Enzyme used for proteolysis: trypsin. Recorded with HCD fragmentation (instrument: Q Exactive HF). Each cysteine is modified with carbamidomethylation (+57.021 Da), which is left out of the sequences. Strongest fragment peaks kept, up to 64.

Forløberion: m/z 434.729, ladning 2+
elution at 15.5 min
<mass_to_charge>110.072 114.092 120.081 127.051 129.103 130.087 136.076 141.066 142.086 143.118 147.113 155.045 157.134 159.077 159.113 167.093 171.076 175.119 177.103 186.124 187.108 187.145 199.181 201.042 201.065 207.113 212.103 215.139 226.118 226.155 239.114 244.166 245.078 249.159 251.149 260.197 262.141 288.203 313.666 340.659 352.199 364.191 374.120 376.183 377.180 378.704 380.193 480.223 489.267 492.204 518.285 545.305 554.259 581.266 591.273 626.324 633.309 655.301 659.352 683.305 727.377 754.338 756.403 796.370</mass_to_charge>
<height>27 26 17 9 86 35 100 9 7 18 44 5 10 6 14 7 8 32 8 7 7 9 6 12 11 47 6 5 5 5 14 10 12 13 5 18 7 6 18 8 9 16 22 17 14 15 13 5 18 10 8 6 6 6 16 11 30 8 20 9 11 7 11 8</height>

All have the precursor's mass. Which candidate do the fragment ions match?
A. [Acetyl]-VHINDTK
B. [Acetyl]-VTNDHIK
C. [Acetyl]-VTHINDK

C
Matched b and y ions by option: 4 for A, 7 for B and 10 for C.

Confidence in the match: 0.99
Assigned peaks:
129.103  y1-18
147.113  y1
130.087  y1-17
110.072  immonium H
114.092  a1
489.267  y4
313.666  y5^2+
376.183  y3
364.191  y6^2+
380.193  b3
727.377  y6
626.324  y5
352.199  a3
142.086  b1
262.141  y2
480.223  int(HIND)
215.139  a2